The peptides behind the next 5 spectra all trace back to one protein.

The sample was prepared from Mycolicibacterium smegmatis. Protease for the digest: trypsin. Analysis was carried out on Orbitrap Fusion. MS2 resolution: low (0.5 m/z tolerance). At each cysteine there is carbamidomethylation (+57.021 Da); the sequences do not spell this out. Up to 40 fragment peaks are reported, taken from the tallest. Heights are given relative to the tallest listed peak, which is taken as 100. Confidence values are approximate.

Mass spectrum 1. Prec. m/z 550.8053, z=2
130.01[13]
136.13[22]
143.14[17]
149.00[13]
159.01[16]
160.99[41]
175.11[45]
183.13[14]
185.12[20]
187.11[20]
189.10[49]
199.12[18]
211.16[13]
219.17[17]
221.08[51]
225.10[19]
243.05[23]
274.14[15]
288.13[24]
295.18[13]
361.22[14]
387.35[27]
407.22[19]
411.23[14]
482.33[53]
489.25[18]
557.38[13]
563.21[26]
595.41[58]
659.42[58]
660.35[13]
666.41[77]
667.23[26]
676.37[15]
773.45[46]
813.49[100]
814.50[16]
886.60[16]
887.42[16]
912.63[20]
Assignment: GMVFAIAHVR (99%)
Ion assignments: {"a2": 160.99, "y1": 175.11, "b2": 189.10, "y2": 274.14, "b3": 288.13, "a4 or y7^2": 407.22, "y3": 411.23, "y4": 482.33, "y5": 595.41, "y6": 666.41, "y6 iso1": 667.23, "y7": 813.49, "y7 iso1": 814.50, "y8": 912.63}

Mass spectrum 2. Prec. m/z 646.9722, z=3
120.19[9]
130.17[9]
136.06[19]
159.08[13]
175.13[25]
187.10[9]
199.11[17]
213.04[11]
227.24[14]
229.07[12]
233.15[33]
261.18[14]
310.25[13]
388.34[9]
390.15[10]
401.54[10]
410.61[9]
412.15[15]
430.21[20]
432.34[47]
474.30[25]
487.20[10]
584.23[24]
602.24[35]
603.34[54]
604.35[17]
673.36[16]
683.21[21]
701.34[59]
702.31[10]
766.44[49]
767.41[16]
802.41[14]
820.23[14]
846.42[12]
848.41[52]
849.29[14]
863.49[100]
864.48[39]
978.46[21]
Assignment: EYHGDVFIDPYEWLR (99%)
Ion assignments: {"imm. F": 120.19, "imm. Y": 136.06, "imm. W": 159.08, "y1": 175.13, "b3-18": 412.15, "b3": 430.21, "y6^2": 432.34, "y3": 474.30, "b4": 487.20, "b5-18": 584.23, "b5": 602.24, "y4": 603.34, "y4 iso1": 604.35, "a6": 673.36, "b6-18": 683.21, "b6": 701.34, "b6 iso1": 702.31, "y5": 766.44, "y5 iso1": 767.41, "y6-17": 846.42, "b7": 848.41, "b7 iso1": 849.29, "y6": 863.49, "y6 iso1": 864.48, "y7": 978.46}

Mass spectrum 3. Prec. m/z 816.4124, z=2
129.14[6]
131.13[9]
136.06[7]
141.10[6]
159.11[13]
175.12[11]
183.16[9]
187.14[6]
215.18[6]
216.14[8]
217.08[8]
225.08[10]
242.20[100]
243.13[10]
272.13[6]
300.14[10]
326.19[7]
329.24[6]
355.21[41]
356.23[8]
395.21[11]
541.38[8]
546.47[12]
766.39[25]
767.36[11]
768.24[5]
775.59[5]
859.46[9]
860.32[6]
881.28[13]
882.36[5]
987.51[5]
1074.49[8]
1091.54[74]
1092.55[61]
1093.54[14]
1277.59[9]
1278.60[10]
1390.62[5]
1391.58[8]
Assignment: IQLWPIDANGEYGR (99%)
Ion assignments: {"imm. Y": 136.06, "imm. W": 159.11, "y1": 175.12, "y2-17": 215.18, "b2-17": 225.08, "b2": 242.20, "b3": 355.21, "b3 iso1": 356.23, "y3": 395.21, "b4": 541.38, "y10^2": 546.47, "y7": 766.39, "y7 iso1": 767.36, "y8": 881.28, "y8 iso1": 882.36, "y10-17": 1074.49, "y10": 1091.54, "y10 iso1": 1092.55, "y11": 1277.59, "y11 iso1": 1278.60, "y12": 1390.62}

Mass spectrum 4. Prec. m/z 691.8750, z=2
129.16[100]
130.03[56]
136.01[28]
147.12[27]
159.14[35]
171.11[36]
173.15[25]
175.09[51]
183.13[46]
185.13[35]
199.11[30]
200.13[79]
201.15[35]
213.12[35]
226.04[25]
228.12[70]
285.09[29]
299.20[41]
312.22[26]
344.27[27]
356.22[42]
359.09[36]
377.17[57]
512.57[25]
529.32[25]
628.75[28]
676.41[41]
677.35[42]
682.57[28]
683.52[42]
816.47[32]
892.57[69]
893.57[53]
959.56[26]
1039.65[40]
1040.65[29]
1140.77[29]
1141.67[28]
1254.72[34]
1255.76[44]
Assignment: KNTFTDFIAVAR (99%)
Ion assignments: {"y1": 175.09, "b2-17": 226.04, "y2-18": 228.12, "b3": 344.27, "y5": 529.32, "y6": 676.41, "y8": 892.57, "y9": 1039.65, "y9 iso1": 1040.65, "y10": 1140.77, "y11": 1254.72}

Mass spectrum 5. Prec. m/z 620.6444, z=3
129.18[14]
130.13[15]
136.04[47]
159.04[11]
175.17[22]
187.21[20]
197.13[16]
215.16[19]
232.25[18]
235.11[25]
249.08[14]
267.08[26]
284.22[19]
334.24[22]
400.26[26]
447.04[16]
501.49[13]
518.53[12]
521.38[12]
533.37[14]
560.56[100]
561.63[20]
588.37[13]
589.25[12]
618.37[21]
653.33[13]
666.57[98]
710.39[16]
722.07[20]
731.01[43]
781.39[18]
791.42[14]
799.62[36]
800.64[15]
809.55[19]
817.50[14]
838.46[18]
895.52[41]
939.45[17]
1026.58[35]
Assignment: VYHEPDERFWVGIGR (99%)
Ion assignments: {"imm. Y": 136.04, "imm. W": 159.04, "y1": 175.17, "y2-17": 215.16, "y2": 232.25, "a2": 235.11, "b3": 400.26, "y5": 501.49, "y9^2": 560.56, "y11^2": 666.57, "y12^2": 731.01, "y13^2": 799.62, "y7-17": 817.50, "b8": 1026.58}

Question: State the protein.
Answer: Protease 2 (MSMEG_5839, A0R4H9).

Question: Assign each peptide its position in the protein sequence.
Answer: EYHGDVFIDPYEWLR (20-34), VYHEPDERFWVGIGR (231-245), IQLWPIDANGEYGR (359-372), GMVFAIAHVR (496-505), KNTFTDFIAVAR (524-535).

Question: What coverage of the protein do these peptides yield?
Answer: 66 of the 718 residues, or 9%.